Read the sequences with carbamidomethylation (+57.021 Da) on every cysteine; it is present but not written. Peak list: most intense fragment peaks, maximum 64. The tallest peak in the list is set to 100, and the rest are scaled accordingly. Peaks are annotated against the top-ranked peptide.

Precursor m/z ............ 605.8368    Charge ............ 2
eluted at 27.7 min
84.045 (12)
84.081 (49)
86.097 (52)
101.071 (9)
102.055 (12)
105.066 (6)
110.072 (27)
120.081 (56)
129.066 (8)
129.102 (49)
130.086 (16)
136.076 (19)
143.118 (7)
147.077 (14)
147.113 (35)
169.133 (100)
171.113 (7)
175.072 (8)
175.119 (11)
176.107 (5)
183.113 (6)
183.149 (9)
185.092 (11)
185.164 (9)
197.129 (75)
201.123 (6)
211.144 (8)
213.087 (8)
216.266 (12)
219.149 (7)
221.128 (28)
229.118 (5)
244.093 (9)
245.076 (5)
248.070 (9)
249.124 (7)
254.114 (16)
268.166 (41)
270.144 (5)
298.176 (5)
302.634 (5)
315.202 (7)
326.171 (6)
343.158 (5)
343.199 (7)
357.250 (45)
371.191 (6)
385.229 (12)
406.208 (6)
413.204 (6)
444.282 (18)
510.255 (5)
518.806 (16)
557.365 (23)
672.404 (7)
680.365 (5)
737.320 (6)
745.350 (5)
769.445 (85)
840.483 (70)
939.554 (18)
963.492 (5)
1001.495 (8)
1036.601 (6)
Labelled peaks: y1 +K = 147.113; y3 +PI = 357.250; y4 +S = 444.282; y5 +I = 557.365; y7 +PD = 769.445; y7^2 = 385.229; y8 +A = 840.483; y9 +V = 939.554; y10 +P = 1036.601; y10^2 = 518.806; b2 +SS = 175.072; b4 +PV = 371.191; y1-H2O = 129.102; y1-NH3 = 130.086; b3-H2O = 254.114; a2 = 147.077; a4 = 343.199; internal-PVA = 268.166; internal-ISP = 298.176; internal-PDI = 326.171; internal-PDIS = 413.204; internal-PDISP = 510.255; imm K-NH3 = 84.081; imm L/I = 86.097
Peptide: SSPVAPDISPIK
ID confidence: 99%
Competing matches: n/a
Elemental formula: C54H91N13O18
Calculated mass: 1209.6605 Da
Error: -1.2 ppm
Taxon: Echinococcus multilocularis
Precursor neutral mass: 1209.659 Da
Order not fixed by the main ion series: P6-D7, P10-I11

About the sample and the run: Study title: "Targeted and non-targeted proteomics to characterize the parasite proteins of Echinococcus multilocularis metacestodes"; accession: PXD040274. The sample is from Echinococcus multilocularis. Experimental condition: material: metacestode vesicle tissue; method: nanoLC C18, Q Exactive, data-dependent label-free. Protease used: trypsin. Frag. method: HCD.